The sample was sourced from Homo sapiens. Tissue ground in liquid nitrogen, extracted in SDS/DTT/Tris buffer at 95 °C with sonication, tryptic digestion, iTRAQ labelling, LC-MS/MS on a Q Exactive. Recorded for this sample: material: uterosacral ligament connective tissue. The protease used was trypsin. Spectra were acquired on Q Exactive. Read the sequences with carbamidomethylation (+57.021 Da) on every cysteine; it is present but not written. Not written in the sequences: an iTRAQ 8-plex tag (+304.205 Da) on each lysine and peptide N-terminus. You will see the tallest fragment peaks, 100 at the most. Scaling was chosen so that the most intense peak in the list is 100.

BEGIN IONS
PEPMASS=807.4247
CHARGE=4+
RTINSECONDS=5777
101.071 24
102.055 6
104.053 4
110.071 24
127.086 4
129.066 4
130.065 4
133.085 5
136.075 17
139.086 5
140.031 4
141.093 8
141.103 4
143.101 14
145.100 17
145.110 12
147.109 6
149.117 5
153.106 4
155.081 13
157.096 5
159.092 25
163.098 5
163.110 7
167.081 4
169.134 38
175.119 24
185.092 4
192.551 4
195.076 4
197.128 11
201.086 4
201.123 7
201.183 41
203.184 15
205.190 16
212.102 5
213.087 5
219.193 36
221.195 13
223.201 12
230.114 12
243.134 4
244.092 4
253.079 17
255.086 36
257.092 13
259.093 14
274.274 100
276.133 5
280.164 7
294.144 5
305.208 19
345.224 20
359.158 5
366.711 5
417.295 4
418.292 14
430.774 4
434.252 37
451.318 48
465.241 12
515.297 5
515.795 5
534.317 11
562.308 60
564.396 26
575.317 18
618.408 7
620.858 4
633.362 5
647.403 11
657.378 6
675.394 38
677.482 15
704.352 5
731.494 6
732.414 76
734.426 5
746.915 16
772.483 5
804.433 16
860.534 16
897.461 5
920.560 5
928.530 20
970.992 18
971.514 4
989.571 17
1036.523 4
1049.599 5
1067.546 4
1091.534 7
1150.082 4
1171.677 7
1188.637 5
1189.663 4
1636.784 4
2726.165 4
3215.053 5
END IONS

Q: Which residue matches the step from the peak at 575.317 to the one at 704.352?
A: The residue mass of glutamate (E) is 129.043, which matches the gap of 129.035.

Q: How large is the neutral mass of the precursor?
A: 3225.670 Da, which is the difference m/z − 1.00728 multiplied by 4.

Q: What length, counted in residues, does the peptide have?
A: 22 residues.

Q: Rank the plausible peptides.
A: EQLGPVTQEFWDNLEKETEGLR
Conf.: almost certain, 99%

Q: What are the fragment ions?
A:
m/z 732.414: b4
m/z 562.308: b2
m/z 675.394: b3
m/z 434.252: b1
m/z 159.092: imm W
m/z 175.119: y1
m/z 101.071: imm Q
m/z 928.530: b6
m/z 345.224: y3
m/z 305.208: intact tag
m/z 575.317: y5
m/z 970.992: y13 2+
m/z 746.915: y10 2+
m/z 804.433: y11 2+
m/z 647.403: a3
m/z 534.317: a2
m/z 657.378: b3-H2O
m/z 102.055: imm E
m/z 633.362: y8 2+
m/z 897.461: y12 2+
m/z 704.352: y6
m/z 1150.082: y16 2+